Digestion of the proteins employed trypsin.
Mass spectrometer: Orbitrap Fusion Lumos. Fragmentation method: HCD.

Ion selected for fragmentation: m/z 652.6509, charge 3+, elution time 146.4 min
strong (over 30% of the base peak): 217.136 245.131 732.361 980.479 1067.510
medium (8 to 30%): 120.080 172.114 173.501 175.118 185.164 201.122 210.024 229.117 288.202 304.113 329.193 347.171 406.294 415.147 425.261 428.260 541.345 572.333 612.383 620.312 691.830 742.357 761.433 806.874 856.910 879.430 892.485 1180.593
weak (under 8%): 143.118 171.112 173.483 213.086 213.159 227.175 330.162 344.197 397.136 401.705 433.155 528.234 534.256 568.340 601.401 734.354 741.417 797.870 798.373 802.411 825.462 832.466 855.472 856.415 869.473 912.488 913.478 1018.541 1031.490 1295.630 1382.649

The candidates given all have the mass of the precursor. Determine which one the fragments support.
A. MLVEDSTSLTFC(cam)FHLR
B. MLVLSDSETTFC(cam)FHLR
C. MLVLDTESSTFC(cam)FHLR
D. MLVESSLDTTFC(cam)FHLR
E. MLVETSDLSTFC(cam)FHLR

Answer: E, MLVETSDLSTFC(cam)FHLR.

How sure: very strong, 99%
Peak assignments: [(175.118, "y1"), (288.202, "y2"), (425.261, "y3"), (572.333, "y4"), (732.361, "y5"), (879.430, "y6"), (980.479, "y7"), (1067.510, "y8"), (534.256, "y8++"), (1180.593, "y9"), (1295.630, "y10"), (1382.649, "y11"), (691.830, "y11++"), (742.357, "y12++"), (806.874, "y13++"), (856.415, "y14++"), (245.131, "b2"), (344.197, "b3"), (797.870, "y13-H2O++"), (798.373, "y13-NH3++"), (217.136, "a2"), (185.164, "LV-CO internal"), (201.122, "LS internal"), (213.159, "LV internal"), (229.117, "VE internal"), (304.113, "TSD internal"), (433.155, "ETSD internal"), (120.080, "imm. F"), (856.910, "y14++ iso1")]
Probable second peptide in the scan: LIHFSGVALGEAC(cam)TIVLR (3+, m/z 652.70): b2 227.175, y5 601.401, y6 761.433, b8 825.462, y7 832.466, y9 1018.541